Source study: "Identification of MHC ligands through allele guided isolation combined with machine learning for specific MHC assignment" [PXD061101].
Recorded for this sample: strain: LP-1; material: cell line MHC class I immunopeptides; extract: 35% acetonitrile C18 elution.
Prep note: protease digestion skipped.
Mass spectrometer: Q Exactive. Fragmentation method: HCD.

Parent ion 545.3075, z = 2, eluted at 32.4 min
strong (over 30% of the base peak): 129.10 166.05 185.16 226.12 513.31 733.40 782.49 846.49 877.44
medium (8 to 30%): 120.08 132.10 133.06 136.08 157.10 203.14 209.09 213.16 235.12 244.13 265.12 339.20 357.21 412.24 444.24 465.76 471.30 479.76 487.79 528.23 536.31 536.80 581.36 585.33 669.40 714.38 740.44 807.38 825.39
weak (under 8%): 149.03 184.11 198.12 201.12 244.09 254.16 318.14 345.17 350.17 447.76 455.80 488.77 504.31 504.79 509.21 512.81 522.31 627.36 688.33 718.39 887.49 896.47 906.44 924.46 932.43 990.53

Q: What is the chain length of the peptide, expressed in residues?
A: 9 residues.

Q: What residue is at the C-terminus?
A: L/I = leucine or isoleucine.

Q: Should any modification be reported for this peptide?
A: Yes, it has oxidation on M7.

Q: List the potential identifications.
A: DKLNRIM(ox)AL
Assignment confidence: almost certain
Runners-up: n/a

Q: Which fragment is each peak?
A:
132.10,y1
203.14,y2
226.12,b2-H2O
244.13,b2
339.20,b3-H2O
350.17,y3
357.21,b3
444.24,b7++
455.80,y8-CH4SO++
479.76,b8++
487.79,y8++
513.31,prec-CH4SO++
536.80,prec-NH3++
627.36,b5
669.40,y6-CH4SO
733.40,y6
740.44,b6
782.49,y7-CH4SO
846.49,y7
887.49,b7

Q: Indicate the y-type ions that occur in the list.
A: y1, y2, y3, y6, y7 and y8.

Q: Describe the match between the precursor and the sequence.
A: The calculated m/z comes out at 545.3079, for an error of -0.7 ppm.

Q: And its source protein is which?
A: Cytoplasmic dynein 1 heavy chain 1 (DYNC1H1, Q14204), residues 1525 to 1533.